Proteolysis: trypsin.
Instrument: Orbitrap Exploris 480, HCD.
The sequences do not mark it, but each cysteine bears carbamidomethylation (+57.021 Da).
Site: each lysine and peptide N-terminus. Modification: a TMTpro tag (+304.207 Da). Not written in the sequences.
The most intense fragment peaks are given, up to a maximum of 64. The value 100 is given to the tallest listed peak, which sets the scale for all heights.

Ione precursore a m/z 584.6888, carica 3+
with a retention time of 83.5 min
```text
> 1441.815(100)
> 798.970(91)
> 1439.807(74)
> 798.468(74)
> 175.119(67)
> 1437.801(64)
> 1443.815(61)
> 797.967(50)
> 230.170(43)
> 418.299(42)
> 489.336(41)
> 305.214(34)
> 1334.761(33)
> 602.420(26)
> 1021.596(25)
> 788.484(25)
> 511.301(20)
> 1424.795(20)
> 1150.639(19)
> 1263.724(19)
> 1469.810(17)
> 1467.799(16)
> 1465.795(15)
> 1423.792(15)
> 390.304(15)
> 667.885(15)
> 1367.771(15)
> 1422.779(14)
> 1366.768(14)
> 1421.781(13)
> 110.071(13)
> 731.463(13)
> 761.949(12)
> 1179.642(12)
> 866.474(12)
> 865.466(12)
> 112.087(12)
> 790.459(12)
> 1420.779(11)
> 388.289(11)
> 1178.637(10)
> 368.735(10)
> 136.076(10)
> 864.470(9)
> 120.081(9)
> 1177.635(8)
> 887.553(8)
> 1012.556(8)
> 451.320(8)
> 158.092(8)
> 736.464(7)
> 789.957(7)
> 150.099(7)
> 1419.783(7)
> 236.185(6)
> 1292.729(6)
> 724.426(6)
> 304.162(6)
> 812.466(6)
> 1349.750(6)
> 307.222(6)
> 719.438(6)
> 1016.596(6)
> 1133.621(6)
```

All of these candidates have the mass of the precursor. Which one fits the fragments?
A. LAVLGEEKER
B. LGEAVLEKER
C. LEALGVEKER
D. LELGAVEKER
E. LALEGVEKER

Selected: E, LALEGVEKER. b and y ions matched in the spectrum: 11 for A, 9 for B, 13 for C, 10 for D and 17 for E.

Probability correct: 99%
Matched peaks: y1 = 175.12; y2 = 304.16; y3 = 736.46; y3++ = 368.74; y6 = 1021.60; y6++ = 511.30; y7 = 1150.64; y8 = 1263.72; y9 = 1334.76; y9++ = 667.89; b1 = 418.30; b2 = 489.34; b3 = 602.42; b4 = 731.46; b5 = 788.48; b6 = 887.55; b7 = 1016.60; y1-NH3 = 158.09; y3-NH3 = 719.44; y7-NH3 = 1133.62; a1 = 390.30; int. VEKE = 790.46; Imm-R-NH3 = 112.09; cleaved tag = 305.21